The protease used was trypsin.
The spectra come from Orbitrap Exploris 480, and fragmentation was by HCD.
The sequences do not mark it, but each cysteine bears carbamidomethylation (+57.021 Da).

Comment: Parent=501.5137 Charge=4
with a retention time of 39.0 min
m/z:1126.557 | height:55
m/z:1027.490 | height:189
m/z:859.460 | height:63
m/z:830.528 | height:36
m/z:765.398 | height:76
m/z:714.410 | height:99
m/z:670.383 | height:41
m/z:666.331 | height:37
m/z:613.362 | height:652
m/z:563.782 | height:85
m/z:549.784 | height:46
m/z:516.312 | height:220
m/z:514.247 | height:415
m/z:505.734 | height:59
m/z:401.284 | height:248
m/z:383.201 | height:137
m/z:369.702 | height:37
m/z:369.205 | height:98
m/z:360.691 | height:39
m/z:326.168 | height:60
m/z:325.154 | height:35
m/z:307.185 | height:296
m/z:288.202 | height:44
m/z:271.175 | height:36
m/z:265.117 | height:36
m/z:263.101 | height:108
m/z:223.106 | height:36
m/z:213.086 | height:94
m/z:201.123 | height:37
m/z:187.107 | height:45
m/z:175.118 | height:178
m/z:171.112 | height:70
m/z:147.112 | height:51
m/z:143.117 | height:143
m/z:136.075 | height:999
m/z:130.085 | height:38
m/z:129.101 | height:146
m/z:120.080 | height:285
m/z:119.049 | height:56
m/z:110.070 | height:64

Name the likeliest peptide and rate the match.
KTHNQGVFDVYTPDILR
Match probability: 99%

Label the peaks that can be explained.
136.075: imm Y, 613.362: y(5), 514.247: b(9)++, 307.185: y(5)++, 120.080: imm F, 401.284: y(3), 516.312: y(4), 1027.490: b(9), 175.118: y(1), 383.201: b(7)++, 263.101: internal FD, 714.410: y(6), 213.086: internal PD, 563.782: b(10)++, 765.398: b(7), 110.070: imm H, 859.460: y(7)-H2O, 326.168: internal PDI, 505.734: b(9)-NH3++, 1126.557: b(10), 288.202: y(2), 666.331: b(6), 265.117: internal YT, 271.175: y(2)-NH3, 325.154: b(6)-NH3++

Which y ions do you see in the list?
y1, y2, y3, y4, y5 and y6.